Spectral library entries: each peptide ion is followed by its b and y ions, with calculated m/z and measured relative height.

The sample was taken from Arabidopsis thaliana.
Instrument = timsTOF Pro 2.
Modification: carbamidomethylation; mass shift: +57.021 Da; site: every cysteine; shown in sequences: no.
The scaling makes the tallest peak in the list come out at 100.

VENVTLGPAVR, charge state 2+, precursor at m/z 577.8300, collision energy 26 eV
343.161; 7 b_3,
442.230; 58 b_4,
442.277; 70 y_4,
499.299; 100 y_5,
543.277; 33 b_5,
612.383; 51 y_6,
656.361; 62 b_6,
713.430; 35 y_7,
812.499; 47 y_8,
926.542; 68 y_9

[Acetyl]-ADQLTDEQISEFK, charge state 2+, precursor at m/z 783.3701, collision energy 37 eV
294.181; 64 y_2,
357.140; 72 b_3,
470.225; 54 b_4,
510.256; 100 y_4,
623.340; 39 y_5,
751.398; 36 y_6,
815.342; 42 b_7,
880.441; 49 y_7,
995.468; 49 y_8,
1096.516; 43 y_9,
1209.600; 26 y_10

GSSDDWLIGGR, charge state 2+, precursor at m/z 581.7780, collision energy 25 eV
289.162; 100 y_3,
402.246; 99 y_4,
462.147; 29 b_5,
515.330; 99 y_5,
761.310; 68 b_7,
816.436; 75 y_7,
931.463; 85 y_8

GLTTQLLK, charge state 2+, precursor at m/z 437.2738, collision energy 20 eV
373.281; 29 y_3,
501.340; 31 y_4,
602.387; 21 y_5,
614.351; 17 b_6,
703.435; 100 y_6

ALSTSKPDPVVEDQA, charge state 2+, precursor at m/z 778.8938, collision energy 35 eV
460.240; 75 b_5,
462.183; 67 y_4,
561.251; 81 y_5,
588.335; 100 b_6,
757.373; 98 y_7,
800.415; 71 b_8,
969.452; 64 y_9,
996.536; 72 b_10,
1095.604; 85 b_11,
1184.579; 55 y_11,
1224.647; 42 b_12,
1339.674; 51 b_13,
1372.659; 28 y_13

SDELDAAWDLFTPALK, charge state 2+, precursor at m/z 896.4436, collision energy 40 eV
428.287; 100 y_4,
445.193; 77 b_4,
529.334; 82 y_5,
560.220; 46 b_5,
631.257; 37 b_6,
676.403; 28 y_6,
702.294; 38 b_7,
904.514; 6 y_8,
1003.400; 6 b_9,
1090.593; 82 y_9,
1116.484; 16 b_10,
1161.630; 44 y_10,
1347.694; 36 y_12

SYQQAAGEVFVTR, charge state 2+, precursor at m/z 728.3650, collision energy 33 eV
375.235; 100 y_3,
379.161; 66 b_3,
507.220; 17 b_4,
522.303; 87 y_4,
578.257; 72 b_5,
621.372; 43 y_5,
649.294; 48 b_6,
750.414; 37 y_6,
807.436; 70 y_7,
835.358; 78 b_8,
878.473; 30 y_8,
949.510; 29 y_9,
1077.569; 6 y_10

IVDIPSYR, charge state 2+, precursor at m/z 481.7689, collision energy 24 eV
328.187; 24 b_3,
441.271; 45 b_4,
522.267; 61 y_4,
635.351; 64 y_5,
750.378; 100 y_6,
849.446; 46 y_7

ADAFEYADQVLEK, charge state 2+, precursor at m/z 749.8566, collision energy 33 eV
258.108; 100 b_3,
534.219; 42 b_5,
731.393; 6 y_6,
802.430; 56 y_7,
883.347; 31 b_8,
965.494; 19 y_8,
1094.536; 42 y_9,
1110.474; 6 b_10

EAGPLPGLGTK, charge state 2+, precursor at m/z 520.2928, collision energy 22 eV
468.245; 25 b_5,
475.287; 42 y_5,
572.340; 100 y_6,
685.424; 31 y_7,
782.477; 29 y_8,
839.499; 27 y_9

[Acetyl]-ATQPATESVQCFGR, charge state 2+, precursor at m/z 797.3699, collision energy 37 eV
215.103; 44 b_2,
232.140; 44 y_2,
343.161; 58 b_3,
379.209; 36 y_3,
440.214; 36 b_4,
511.251; 41 b_5,
539.240; 39 y_4,
612.299; 26 b_6,
667.298; 75 y_5,
741.341; 20 b_7,
766.366; 27 y_6,
853.398; 74 y_7,
982.441; 41 y_8,
1083.489; 30 y_9,
1154.526; 22 y_10,
1251.579; 100 y_11,
1362.599; 19 b_12

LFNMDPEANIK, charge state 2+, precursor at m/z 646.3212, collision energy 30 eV
261.160; 61 b_2,
375.203; 63 b_3,
621.270; 33 b_5,
671.372; 100 y_6,
786.399; 61 y_7,
917.440; 29 y_8,
1031.483; 77 y_9

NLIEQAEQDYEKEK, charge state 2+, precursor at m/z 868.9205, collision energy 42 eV
341.218; 100 b_3,
470.261; 61 b_4,
533.293; 93 y_4,
598.320; 33 b_5,
669.357; 82 b_6,
696.356; 58 y_5,
798.399; 33 b_7,
811.383; 17 y_6,
939.442; 70 y_7,
1041.485; 58 b_9,
1068.484; 67 y_8,
1139.521; 27 y_9,
1267.580; 46 y_10,
1396.623; 33 y_11

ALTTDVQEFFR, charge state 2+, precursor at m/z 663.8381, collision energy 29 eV
322.187; 100 y_2,
469.256; 79 y_3,
502.251; 68 b_5,
598.298; 38 y_4,
601.319; 69 b_6,
726.357; 91 y_5,
825.425; 56 y_6,
940.452; 90 y_7,
1005.489; 61 b_9,
1041.500; 46 y_8,
1142.548; 90 y_9